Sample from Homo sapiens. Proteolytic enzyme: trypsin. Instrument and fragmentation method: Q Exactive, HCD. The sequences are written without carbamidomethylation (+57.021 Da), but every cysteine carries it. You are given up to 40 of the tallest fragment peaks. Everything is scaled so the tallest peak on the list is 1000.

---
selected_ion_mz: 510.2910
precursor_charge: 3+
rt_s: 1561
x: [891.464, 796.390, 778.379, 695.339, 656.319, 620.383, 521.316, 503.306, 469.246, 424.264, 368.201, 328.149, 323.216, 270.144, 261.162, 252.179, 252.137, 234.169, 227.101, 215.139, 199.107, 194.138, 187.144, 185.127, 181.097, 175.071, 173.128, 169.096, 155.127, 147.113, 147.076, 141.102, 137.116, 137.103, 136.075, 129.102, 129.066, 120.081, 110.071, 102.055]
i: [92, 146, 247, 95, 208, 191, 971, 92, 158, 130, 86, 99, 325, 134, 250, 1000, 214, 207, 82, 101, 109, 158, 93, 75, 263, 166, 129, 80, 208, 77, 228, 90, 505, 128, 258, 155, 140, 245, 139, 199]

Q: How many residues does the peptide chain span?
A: 15 residues.

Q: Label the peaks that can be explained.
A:
102.055	immonium E
137.116	y1-H2O+
141.102	int. AP-CO
147.076	a2+
155.127	y1+
169.096	int. AP
175.071	b2+
181.097	int. TP-H2O
187.144	int. TL-CO
194.138	int. GK(+8.01)
199.107	int. TP
215.139	int. TL
227.101	int. PE
234.169	y2-H2O+
252.179	y2+
261.162	y5++
270.144	int. PTA
323.216	y3+
328.149	int. TPE
368.201	b4+
424.264	y4+
469.246	b5+
503.306	y5-H2O+
521.316	y5+
620.383	y6+
695.339	b7+
778.379	b8-H2O+
796.390	b8+
891.464	b9-H2O+

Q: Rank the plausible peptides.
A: SSGK(+8.01)TPETLVPTAPK(+8.01) (confidence 0.99)